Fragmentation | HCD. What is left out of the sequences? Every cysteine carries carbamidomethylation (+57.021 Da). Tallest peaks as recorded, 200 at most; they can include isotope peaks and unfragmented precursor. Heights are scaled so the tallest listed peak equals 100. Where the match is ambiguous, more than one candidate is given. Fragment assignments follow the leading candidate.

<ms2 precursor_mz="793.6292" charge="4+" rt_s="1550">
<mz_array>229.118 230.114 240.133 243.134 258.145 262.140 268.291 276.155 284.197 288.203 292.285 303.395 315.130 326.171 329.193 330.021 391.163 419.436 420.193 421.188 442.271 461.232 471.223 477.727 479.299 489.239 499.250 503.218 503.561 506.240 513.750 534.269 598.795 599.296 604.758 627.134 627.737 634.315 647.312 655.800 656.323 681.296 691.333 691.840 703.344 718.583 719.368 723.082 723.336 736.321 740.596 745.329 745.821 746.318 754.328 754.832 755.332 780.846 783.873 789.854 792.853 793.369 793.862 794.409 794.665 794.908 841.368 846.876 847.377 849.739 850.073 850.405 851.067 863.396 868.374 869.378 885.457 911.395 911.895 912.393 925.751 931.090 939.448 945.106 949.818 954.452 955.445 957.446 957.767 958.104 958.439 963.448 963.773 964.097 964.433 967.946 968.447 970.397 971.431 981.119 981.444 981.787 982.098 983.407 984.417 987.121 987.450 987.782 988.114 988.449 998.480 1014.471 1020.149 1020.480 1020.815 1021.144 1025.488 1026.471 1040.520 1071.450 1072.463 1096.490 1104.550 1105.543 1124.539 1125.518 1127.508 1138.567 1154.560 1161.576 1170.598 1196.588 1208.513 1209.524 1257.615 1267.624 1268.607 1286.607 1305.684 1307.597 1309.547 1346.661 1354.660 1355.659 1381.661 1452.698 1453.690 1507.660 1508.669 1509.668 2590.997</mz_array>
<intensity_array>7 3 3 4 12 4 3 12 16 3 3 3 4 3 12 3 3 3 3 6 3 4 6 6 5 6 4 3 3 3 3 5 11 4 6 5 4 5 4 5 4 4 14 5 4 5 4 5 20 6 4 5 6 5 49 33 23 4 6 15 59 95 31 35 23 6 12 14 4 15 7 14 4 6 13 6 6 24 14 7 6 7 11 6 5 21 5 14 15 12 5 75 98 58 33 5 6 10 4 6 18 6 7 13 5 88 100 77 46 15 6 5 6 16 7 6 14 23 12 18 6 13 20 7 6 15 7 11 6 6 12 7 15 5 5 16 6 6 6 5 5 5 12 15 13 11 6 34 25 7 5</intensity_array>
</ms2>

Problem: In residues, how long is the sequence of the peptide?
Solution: The peptide has 28 residues.

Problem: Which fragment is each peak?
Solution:
276.16  y(2)
841.37  y(7)
421.19  y(7)++
970.40  y(8)
1071.45  y(9)
1208.51  y(10)
604.76  y(10)++
1309.55  y(11)
1507.66  y(13)
754.33  y(13)++
503.22  y(13)+++
789.85  y(14)++
846.88  y(15)++
911.40  y(16)++
967.95  y(17)++
849.74  y(22)+++
931.09  y(24)+++
963.45  y(25)+++
987.12  y(26)+++
740.60  y(26)++++
1020.15  y(27)+++
284.20  b(3)
1124.54  b(10)
1355.66  b(24)++
258.15  y(2)-H2O
745.33  y(13)-H2O++
745.82  y(13)-NH3++
780.85  y(14)-H2O++
1346.66  b(24)-H2O++
229.12  int DL
243.13  int IE
315.13  int ENA
746.32  y(13)-NH3++ isotope
754.83  y(13)++ isotope
755.33  y(13)++ 2nd isotope
847.38  y(15)++ isotope
850.07  y(22)+++ isotope
850.41  y(22)+++ 2nd isotope
911.90  y(16)++ isotope
912.39  y(16)++ 2nd isotope
968.45  y(17)++ isotope
987.45  y(26)+++ isotope
987.78  y(26)+++ 2nd isotope
988.11  y(26)+++ 3rd isotope
1020.48  y(27)+++ isotope
1020.82  y(27)+++ 2nd isotope
1021.14  y(27)+++ 3rd isotope
1072.46  y(9) isotope
1209.52  y(10) isotope
1508.67  y(13) isotope
1509.67  y(13) 2nd isotope

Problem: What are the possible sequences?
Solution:
* LVAPEDLRDDIIENAPTTHTEEYSGEEK (confidence 99%)